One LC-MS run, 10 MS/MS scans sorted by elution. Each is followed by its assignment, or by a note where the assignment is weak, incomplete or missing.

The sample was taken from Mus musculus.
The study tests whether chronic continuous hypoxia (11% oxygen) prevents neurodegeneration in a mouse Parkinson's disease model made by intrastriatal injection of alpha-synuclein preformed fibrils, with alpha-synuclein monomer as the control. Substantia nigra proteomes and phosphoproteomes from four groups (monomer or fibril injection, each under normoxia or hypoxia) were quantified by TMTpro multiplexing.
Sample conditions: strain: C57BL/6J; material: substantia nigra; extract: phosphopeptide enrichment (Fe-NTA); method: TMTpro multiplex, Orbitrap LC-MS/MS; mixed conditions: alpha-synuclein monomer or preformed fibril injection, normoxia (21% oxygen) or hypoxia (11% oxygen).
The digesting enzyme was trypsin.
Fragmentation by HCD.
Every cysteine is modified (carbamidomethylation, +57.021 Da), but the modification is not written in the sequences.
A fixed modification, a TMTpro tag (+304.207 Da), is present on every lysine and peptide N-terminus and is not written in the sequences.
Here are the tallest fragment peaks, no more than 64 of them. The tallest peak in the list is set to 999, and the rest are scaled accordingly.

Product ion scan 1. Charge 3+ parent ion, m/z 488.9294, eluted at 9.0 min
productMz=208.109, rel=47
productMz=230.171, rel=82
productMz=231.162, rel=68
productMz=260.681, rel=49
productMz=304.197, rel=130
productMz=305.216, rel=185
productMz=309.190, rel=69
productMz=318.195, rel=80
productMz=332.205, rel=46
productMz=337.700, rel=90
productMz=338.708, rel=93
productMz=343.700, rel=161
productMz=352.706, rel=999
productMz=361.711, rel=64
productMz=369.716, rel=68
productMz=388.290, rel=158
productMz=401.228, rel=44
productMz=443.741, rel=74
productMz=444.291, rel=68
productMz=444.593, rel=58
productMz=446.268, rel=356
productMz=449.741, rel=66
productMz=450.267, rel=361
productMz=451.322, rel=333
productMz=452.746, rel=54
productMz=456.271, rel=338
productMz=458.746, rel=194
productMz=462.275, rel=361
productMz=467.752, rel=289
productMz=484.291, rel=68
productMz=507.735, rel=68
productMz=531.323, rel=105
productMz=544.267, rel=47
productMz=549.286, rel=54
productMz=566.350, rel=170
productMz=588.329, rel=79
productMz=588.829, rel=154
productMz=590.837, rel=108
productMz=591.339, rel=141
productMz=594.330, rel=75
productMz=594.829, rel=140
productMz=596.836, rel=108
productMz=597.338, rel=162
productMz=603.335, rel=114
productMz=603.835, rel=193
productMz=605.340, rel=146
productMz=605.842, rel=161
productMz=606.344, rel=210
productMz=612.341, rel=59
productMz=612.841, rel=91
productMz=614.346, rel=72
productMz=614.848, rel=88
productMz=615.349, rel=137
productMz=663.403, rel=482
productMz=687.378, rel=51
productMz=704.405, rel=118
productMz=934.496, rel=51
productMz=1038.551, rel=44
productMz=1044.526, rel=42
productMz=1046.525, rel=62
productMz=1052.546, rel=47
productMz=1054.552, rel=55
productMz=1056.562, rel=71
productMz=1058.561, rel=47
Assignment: RSSS[+79.9663]PDK, more likely than not, 75%; or RSS[+79.9663]SPDK, less likely, 25%
The peaks do not settle the modification site.
Peak assignments, assuming the first: b1 2+ = 231.162, whole tag = 305.216, b3-H2O 2+ = 309.190, b3 2+ = 318.195, y3 2+ = 332.205, b4-H3PO4 2+ = 352.706, b5-H3PO4 2+ = 401.228, y1 = 451.322, prec-H3PO4 3+ = 456.271, b6-H3PO4 2+ = 458.746, b6 2+ = 507.735, b2-NH3 = 531.323, y2 = 566.350, y3 = 663.403, b4-H3PO4 = 704.405

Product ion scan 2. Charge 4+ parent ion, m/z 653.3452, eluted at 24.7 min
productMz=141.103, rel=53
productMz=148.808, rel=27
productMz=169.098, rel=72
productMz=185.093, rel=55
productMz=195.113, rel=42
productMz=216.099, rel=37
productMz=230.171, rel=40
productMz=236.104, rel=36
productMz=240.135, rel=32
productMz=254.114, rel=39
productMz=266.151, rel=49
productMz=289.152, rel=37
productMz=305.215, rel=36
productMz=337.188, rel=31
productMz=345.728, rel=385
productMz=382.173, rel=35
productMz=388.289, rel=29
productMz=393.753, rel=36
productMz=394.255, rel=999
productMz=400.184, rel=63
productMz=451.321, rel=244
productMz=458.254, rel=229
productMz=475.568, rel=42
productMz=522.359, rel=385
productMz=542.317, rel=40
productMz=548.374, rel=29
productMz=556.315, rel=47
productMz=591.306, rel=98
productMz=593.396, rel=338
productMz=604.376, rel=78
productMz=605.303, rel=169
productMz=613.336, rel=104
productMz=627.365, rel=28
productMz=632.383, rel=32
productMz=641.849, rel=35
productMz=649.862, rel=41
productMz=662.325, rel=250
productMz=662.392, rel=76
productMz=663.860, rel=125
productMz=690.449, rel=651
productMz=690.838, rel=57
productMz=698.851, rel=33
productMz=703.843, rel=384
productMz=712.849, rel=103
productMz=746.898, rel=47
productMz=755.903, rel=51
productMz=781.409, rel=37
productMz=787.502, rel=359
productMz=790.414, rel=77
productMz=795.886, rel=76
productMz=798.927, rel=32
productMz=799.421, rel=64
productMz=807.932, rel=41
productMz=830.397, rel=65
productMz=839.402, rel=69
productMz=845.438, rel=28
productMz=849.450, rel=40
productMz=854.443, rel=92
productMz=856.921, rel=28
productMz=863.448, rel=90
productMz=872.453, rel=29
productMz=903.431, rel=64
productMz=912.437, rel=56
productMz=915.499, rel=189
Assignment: NSRPSS[+79.9663]PVNTPSSQPPAAK, more likely than not, 80%; or NSRPS[+79.9663]SPVNTPSSQPPAAK, less likely, 15%
The peaks do not settle the modification site.
Peak assignments, assuming the first: internal PA-CO = 141.103, internal PA = 169.098, internal PS = 185.093, internal PP = 195.113, internal NT = 216.099, internal PAA = 240.135, internal PPA = 266.151, whole tag = 305.215, internal PPAA = 337.188, y4 2+ = 345.728, y5 2+ = 394.255, internal NTPS = 400.184, y1 = 451.321, b6-H3PO4 2+ = 458.254, y2 = 522.359, b8-H3PO4 2+ = 556.315, y3 = 593.396, b8 2+ = 605.303, b9-H3PO4 2+ = 613.336, b9 2+ = 662.325, b3 = 662.392, b10-H3PO4 2+ = 663.860, y4 = 690.449, b10-H2O 2+ = 703.843, b10 2+ = 712.849, b12-H3PO4 2+ = 755.903, y5 = 787.502, b12-H2O 2+ = 795.886, b13-H3PO4 2+ = 799.421, b13-H2O 2+ = 839.402, b14-H3PO4 2+ = 863.448, b14-H2O 2+ = 903.431, b14 2+ = 912.437, b6-H3PO4 = 915.499

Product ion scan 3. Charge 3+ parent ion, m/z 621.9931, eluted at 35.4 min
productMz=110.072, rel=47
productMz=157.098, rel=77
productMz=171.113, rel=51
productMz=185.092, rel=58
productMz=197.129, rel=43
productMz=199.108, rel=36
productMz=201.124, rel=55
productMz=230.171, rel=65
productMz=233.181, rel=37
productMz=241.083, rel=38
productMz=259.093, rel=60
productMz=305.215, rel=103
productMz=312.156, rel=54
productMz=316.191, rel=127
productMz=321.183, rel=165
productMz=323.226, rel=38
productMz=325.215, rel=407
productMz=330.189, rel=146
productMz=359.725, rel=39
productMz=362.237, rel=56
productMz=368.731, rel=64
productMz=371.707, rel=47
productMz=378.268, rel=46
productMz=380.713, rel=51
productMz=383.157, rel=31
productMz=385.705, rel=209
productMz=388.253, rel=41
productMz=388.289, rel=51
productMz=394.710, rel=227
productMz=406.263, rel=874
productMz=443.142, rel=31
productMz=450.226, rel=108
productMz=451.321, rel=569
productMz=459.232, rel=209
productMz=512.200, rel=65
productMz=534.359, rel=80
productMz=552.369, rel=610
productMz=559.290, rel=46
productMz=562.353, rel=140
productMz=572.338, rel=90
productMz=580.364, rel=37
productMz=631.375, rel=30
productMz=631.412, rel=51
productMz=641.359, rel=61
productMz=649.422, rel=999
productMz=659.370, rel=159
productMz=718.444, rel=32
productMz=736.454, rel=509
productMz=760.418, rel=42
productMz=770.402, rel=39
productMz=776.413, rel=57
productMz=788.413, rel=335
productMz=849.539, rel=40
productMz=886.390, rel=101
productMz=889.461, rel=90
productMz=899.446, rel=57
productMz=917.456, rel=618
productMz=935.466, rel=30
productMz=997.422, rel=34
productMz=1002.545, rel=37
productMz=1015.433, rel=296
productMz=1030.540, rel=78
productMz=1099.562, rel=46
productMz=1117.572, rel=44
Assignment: TPS[+79.9663]SEEISPTK, more likely than not, 65%; or TPSS[+79.9663]EEISPTK, less likely, 30%
The peaks do not settle the modification site.
Peak assignments, assuming the first: internal SP-CO = 157.098, internal PT-CO = 171.113, internal SP = 185.092, internal PT = 199.108, internal IS = 201.124, internal EE-H2O = 241.083, internal EE = 259.093, whole tag = 305.215, y3 2+ = 325.215, y4-H2O 2+ = 359.725, y4 2+ = 368.731, a1 = 378.268, b1 = 406.263, y1 = 451.321, y2-H2O = 534.359, y2 = 552.369, b3-H3PO4 = 572.338, y3-H2O = 631.412, y3 = 649.422, b4-H3PO4 = 659.370, y4-H2O = 718.444, y4 = 736.454, b5-H3PO4 = 788.413, y5 = 849.539, b5 = 886.390, b6-H3PO4 = 917.456, b6-H2O = 997.422, b6 = 1015.433, b7-H3PO4 = 1030.540, b8-H3PO4 = 1117.572

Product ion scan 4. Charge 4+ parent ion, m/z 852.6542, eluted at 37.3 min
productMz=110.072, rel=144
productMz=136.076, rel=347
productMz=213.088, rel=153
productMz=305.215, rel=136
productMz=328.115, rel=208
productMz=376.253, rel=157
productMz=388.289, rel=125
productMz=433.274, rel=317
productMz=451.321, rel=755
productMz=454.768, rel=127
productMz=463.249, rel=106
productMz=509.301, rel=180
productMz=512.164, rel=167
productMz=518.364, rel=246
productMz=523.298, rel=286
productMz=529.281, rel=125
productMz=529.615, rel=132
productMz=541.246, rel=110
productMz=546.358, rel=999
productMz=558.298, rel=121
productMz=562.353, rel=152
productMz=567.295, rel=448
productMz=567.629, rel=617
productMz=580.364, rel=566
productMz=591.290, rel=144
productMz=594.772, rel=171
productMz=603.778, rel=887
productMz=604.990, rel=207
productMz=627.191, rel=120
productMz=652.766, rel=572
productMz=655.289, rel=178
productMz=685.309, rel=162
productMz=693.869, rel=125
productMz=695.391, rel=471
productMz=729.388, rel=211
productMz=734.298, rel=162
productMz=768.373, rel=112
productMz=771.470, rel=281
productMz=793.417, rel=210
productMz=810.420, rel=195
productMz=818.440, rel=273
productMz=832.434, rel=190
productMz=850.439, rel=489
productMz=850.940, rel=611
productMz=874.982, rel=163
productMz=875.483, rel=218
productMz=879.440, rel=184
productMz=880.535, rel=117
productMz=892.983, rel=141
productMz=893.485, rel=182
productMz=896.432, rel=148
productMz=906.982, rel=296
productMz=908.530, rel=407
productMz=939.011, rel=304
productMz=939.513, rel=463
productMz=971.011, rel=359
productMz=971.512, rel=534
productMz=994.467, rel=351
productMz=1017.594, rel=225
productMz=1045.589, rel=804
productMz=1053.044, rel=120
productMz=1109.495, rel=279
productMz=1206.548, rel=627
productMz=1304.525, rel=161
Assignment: AGIPQHHPPM[+15.9949]AQNLQYPDDS[+79.9663]DDEK, almost certain, 99%
Peak assignments: imm H = 110.072, imm Y = 136.076, internal PD = 213.088, whole tag = 305.215, internal PDD = 328.115, b1 = 376.253, b2 = 433.274, y1 = 451.321, b6 2+ = 454.768, a3 = 518.364, b7 2+ = 523.298, b12 3+ = 529.281, b12 3+ iso1 = 529.615, internal PPM[+15.9949]AQ = 541.246, b3 = 546.358, y2-H2O = 562.353, b13 3+ = 567.295, b13 3+ iso1 = 567.629, y2 = 580.364, y8-H3PO4 2+ = 603.778, b14 3+ = 604.990, y8 2+ = 652.766, internal PPM[+15.9949]AQN = 655.289, y9-H3PO4 2+ = 685.309, b10 2+ = 693.869, y3 = 695.391, b11 2+ = 729.388, y9 2+ = 734.298, b5 = 771.470, b12 2+ = 793.417, y4 = 810.420, b13 2+ = 850.439, b13 2+ iso1 = 850.940, y5-H3PO4 = 879.440, a6 = 880.535, b14 2+ = 906.982, b6 = 908.530, b15 2+ = 971.011, b15 2+ iso1 = 971.512, y6-H3PO4 = 994.467, a7 = 1017.594, b7 = 1045.589, y7-H3PO4 = 1109.495, y8-H3PO4 = 1206.548, y8 = 1304.525

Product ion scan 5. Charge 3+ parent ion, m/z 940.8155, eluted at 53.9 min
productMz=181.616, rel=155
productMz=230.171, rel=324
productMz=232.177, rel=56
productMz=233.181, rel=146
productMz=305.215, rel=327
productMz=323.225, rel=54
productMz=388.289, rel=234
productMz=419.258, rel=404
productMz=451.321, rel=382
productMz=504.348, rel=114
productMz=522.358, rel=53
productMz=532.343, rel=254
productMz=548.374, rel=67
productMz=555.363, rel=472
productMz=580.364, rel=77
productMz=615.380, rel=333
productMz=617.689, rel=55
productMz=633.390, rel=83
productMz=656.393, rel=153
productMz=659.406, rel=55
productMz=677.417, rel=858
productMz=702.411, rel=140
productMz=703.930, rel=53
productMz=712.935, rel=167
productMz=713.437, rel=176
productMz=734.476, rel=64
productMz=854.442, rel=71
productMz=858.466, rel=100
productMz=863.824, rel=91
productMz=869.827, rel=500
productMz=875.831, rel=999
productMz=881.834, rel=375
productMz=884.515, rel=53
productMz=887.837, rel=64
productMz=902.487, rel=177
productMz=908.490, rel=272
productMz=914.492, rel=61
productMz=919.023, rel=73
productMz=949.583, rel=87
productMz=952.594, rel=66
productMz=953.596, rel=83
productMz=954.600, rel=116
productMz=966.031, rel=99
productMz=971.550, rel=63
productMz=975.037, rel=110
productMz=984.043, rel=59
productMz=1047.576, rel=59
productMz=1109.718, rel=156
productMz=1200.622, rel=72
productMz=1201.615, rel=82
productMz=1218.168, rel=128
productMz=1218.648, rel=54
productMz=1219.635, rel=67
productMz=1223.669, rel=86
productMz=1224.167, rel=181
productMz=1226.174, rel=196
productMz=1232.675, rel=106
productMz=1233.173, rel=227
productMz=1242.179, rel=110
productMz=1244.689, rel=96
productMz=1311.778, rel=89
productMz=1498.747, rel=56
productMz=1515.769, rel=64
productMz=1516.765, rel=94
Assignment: NLTS[+79.9663]S[+79.9663]SLNDISDKPEK, about even, 40%; or NLTS[+79.9663]SS[+79.9663]LNDISDKPEK, less likely, 30%; or NLTSS[+79.9663]S[+79.9663]LNDISDKPEK, less likely, 20%
The peaks do not settle the modification site.
Peak assignments, assuming the first: whole tag = 305.215, b1 = 419.258, y1 = 451.321, a2 = 504.348, b2 = 532.343, y4 2+ = 555.363, y2 = 580.364, b3-H2O = 615.380, b3 = 633.390, y6 2+ = 656.393, y3-H2O = 659.406, y3 = 677.417, b4-H3PO4 = 702.411, y7-H2O 2+ = 703.930, y7 2+ = 712.935, y7 2+ iso1 = 713.437, y11-NH3 2+ = 919.023, y4 = 1109.718, y6 = 1311.778

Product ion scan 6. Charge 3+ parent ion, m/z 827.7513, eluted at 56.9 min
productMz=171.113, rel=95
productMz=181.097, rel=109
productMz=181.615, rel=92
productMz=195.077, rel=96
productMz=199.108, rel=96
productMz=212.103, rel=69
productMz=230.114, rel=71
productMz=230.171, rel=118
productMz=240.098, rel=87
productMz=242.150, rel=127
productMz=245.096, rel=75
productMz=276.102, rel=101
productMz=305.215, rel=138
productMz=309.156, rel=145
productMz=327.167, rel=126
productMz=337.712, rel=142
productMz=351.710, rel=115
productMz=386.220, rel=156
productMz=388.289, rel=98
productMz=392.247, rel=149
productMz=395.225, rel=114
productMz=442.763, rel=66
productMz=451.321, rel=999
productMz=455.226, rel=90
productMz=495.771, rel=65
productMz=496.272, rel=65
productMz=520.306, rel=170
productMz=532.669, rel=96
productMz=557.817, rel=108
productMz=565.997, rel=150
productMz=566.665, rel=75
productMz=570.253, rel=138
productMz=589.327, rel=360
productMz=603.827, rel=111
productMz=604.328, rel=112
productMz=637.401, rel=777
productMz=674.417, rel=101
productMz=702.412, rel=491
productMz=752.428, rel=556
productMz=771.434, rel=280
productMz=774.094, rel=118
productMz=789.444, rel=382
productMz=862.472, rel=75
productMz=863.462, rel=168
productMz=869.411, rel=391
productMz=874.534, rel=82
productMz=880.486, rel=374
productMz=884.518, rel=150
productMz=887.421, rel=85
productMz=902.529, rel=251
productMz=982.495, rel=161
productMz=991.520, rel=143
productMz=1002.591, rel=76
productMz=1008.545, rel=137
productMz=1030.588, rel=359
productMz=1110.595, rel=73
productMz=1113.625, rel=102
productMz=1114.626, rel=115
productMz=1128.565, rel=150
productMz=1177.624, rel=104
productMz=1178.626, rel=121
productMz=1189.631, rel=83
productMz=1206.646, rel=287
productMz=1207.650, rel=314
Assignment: SQS[+79.9663]LSLQM[+15.9949]PTQQDWK, almost certain, 99%
Peak assignments: internal PT-CO = 171.113, internal PT-H2O = 181.097, internal PT = 199.108, internal TQ-H2O = 212.103, internal TQ = 230.114, internal LQ = 242.150, internal M[+15.9949]P = 245.096, internal QM[+15.9949] = 276.102, whole tag = 305.215, internal PTQ-H2O = 309.156, internal PTQ = 327.167, b1 = 392.247, y1 = 451.321, internal PTQQ = 455.226, y5-H2O 2+ = 495.771, y5-H2O 2+ iso1 = 496.272, b2 = 520.306, internal PTQQD = 570.253, b3-H3PO4 = 589.327, y7 2+ = 603.827, y7 2+ iso1 = 604.328, y2 = 637.401, b4-H3PO4 = 702.412, y3 = 752.428, b5-H3PO4 = 789.444, y4-H2O = 862.472, y4-NH3 = 863.462, b5-H2O = 869.411, y4 = 880.486, b5 = 887.421, b6-H3PO4 = 902.529, b6-H2O = 982.495, y5-NH3 = 991.520, y5 = 1008.545, b7-H3PO4 = 1030.588, b7 = 1128.565, b8-H3PO4 = 1177.624, b8-H3PO4 iso1 = 1178.626, y7 = 1206.646, y7 iso1 = 1207.650

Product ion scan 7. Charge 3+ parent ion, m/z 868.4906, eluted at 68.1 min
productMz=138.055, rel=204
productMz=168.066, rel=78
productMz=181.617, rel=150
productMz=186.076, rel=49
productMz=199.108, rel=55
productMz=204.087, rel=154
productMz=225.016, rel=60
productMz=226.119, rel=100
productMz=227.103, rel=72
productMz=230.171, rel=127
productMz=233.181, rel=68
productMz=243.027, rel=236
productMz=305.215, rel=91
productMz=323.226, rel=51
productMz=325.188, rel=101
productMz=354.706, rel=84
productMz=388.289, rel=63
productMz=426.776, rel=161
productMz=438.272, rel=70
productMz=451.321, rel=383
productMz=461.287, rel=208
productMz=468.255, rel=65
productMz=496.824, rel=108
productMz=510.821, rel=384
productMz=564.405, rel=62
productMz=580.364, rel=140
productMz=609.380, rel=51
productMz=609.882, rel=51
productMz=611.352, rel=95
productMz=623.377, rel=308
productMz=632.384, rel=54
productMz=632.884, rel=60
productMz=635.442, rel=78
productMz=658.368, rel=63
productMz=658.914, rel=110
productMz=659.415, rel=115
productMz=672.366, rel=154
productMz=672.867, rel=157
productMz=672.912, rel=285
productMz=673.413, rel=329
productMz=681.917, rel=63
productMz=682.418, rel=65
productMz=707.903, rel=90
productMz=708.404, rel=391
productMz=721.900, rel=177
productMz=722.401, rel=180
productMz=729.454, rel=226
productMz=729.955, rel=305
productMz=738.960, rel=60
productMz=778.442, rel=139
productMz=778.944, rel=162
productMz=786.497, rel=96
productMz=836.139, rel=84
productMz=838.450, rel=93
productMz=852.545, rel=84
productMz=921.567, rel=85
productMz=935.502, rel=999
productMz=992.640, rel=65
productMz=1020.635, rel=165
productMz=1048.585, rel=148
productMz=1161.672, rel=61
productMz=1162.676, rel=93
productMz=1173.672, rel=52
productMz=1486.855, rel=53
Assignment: KDS[+79.9663]VPQVLLPEEEK, almost certain, 99%
Peak assignments: internal PE-CO = 199.108, internal PQ = 226.119, internal PE = 227.103, whole tag = 305.215, internal VPQ = 325.188, b2 2+ = 426.776, internal PQVL = 438.272, y1 = 451.321, b3-H3PO4 2+ = 461.287, y5 2+ = 468.255, b4-H3PO4 2+ = 510.821, y2 = 580.364, b6-H3PO4 2+ = 623.377, b6 2+ = 672.366, b6 2+ iso1 = 672.867, b7-H3PO4 2+ = 672.912, b7-H3PO4 2+ iso1 = 673.413, b7 2+ = 721.900, b7 2+ iso1 = 722.401, b8-H3PO4 2+ = 729.454, b8-H3PO4 2+ iso1 = 729.955, b8 2+ = 778.442, b8 2+ iso1 = 778.944, y4 = 838.450, b2 = 852.545, b3-H3PO4 = 921.567, y5 = 935.502, b4-H3PO4 = 1020.635, y6 = 1048.585, y7 = 1161.672

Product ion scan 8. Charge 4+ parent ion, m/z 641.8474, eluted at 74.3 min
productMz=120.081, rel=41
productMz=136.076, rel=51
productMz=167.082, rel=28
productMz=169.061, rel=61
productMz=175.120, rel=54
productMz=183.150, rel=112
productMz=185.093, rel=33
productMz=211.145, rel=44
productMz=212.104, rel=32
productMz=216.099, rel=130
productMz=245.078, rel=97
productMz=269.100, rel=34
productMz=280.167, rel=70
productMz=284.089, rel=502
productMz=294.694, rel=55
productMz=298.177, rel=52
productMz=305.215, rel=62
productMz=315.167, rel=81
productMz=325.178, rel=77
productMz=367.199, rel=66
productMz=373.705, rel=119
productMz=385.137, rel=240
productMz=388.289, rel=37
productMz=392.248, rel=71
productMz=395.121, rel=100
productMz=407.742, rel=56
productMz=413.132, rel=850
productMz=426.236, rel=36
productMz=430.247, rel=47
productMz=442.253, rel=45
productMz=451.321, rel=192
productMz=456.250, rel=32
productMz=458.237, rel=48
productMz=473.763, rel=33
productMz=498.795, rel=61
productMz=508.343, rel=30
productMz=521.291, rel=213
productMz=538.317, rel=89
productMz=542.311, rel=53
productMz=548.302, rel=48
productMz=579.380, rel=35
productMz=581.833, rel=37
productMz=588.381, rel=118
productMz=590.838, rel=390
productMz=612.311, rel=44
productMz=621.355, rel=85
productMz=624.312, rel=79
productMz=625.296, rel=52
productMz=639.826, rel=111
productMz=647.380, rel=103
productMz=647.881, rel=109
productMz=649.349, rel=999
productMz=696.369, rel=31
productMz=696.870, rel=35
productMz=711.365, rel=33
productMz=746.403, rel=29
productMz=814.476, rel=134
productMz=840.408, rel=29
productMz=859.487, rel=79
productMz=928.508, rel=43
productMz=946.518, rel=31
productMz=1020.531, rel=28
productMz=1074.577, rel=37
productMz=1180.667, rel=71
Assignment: SEQPLSQVLPSLS[+79.9663]PEHK, almost certain, 99%
Peak assignments: internal PS-H2O = 167.082, internal PL-CO = 183.150, internal PS = 185.093, internal PL = 211.145, internal SQ = 216.099, internal PLS-H2O = 280.167, y2 2+ = 294.694, internal PLS = 298.177, whole tag = 305.215, internal SQV = 315.167, b1 = 392.248, y4 2+ = 407.742, internal QPLS = 426.236, y5-H3PO4 2+ = 442.253, y1 = 451.321, y6-H3PO4 2+ = 498.795, b2 = 521.291, y7-H3PO4 2+ = 542.311, y2 = 588.381, y8-H3PO4 2+ = 590.838, a3 = 621.355, y8 2+ = 639.826, y9-H3PO4 2+ = 647.380, y9-H3PO4 2+ iso1 = 647.881, b3 = 649.349, y9 2+ = 696.369, y9 2+ iso1 = 696.870, b4 = 746.403, y4 = 814.476, b5 = 859.487, b6-H2O = 928.508, b6 = 946.518, b7 = 1074.577, y8-H3PO4 = 1180.667

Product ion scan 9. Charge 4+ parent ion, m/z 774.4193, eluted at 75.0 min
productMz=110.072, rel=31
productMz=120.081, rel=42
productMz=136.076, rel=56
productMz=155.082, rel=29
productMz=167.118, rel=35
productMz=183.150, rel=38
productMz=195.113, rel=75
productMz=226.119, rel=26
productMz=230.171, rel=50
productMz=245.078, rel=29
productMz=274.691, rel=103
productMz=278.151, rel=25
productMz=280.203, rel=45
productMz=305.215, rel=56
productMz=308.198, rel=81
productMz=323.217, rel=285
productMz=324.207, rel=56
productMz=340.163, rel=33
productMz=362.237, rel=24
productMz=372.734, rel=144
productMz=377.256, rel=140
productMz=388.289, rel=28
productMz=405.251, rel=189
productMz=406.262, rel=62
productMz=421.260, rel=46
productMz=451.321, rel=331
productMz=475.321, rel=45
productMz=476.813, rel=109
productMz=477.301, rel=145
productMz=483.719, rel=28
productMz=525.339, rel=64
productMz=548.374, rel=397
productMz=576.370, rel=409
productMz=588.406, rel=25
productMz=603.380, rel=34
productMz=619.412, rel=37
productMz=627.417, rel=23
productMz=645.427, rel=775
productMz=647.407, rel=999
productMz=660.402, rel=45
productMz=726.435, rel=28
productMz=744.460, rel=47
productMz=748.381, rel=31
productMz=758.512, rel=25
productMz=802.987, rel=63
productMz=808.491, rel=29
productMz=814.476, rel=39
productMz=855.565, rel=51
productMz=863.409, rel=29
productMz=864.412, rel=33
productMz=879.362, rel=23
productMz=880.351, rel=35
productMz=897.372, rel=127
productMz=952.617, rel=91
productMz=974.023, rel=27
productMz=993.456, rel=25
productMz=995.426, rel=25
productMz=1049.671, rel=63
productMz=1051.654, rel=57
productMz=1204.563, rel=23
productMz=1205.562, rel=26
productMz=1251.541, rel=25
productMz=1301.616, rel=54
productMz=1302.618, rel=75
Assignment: TAVAPPPLPGANNSGSET[+79.9663]PPPLPPK, about even, 45%; or TAVAPPPLPGANNS[+79.9663]GSETPPPLPPK, less likely, 25%; or TAVAPPPLPGANNSGS[+79.9663]ETPPPLPPK, less likely, 25%
The peaks do not settle the modification site.
Peak assignments, assuming the first: internal PG = 155.082, internal PP-CO = 167.118, internal PP = 195.113, internal PGA = 226.119, y2 2+ = 274.691, whole tag = 305.215, internal PPL = 308.198, y3 2+ = 323.217, internal PGAN = 340.163, internal PPPL = 405.251, b1 = 406.262, y1 = 451.321, y6 2+ = 476.813, b2 = 477.301, y7 2+ = 525.339, y2 = 548.374, b3 = 576.370, a4 = 619.412, y3-H2O = 627.417, y3 = 645.427, b4 = 647.407, b5 = 744.460, y4 = 758.512, y5 = 855.565, y6 = 952.617, y7 = 1049.671, b8 = 1051.654

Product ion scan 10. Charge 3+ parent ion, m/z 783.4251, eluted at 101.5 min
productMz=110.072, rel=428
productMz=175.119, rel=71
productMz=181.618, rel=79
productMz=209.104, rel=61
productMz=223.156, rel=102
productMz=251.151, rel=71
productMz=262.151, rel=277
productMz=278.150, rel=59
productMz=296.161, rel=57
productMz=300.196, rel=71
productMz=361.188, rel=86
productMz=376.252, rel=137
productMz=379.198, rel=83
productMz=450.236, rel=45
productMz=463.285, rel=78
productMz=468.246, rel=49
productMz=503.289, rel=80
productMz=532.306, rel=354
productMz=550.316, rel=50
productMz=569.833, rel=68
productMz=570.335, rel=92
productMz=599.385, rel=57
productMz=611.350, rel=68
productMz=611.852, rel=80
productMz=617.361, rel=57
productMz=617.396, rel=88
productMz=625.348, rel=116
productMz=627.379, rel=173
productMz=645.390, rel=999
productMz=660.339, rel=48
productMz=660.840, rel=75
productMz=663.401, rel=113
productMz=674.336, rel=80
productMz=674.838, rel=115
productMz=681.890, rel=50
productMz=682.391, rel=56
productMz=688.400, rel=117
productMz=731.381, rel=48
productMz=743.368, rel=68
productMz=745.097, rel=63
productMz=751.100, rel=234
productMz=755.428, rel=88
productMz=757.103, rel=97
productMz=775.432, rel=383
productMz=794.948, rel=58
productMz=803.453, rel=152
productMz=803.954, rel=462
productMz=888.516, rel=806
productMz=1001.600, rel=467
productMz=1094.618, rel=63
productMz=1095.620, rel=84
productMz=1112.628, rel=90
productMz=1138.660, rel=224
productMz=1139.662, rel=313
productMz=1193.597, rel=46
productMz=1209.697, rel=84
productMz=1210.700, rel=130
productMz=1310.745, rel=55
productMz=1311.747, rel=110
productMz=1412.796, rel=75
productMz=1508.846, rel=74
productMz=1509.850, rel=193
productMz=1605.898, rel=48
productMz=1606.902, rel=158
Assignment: ASS[+79.9663]LPPTTAHILSALLESR, highly likely, 95%
Peak assignments: imm H = 110.072, y1 = 175.119, internal AH = 209.104, internal HI-CO = 223.156, internal HI = 251.151, y2 = 262.151, internal PPT-H2O = 278.150, internal PPT = 296.161, b1 = 376.252, b2 = 463.285, internal PPTTA = 468.246, b3-H3PO4 = 532.306, y10 2+ = 569.833, y10 2+ iso1 = 570.335, y5 = 617.361, b10-H3PO4 2+ = 625.348, b4-H3PO4 = 645.390, b10 2+ = 674.336, b10 2+ iso1 = 674.838, b11-H3PO4 2+ = 681.890, b11-H3PO4 2+ iso1 = 682.391, y6 = 688.400, b4 = 743.368, y7 = 775.432, y15 2+ = 803.453, y8 = 888.516, y9 = 1001.600, b9-H3PO4 = 1112.628, y10 = 1138.660, y10 iso1 = 1139.662, y11 = 1209.697, y12 = 1310.745, y14 = 1508.846, y15 = 1605.898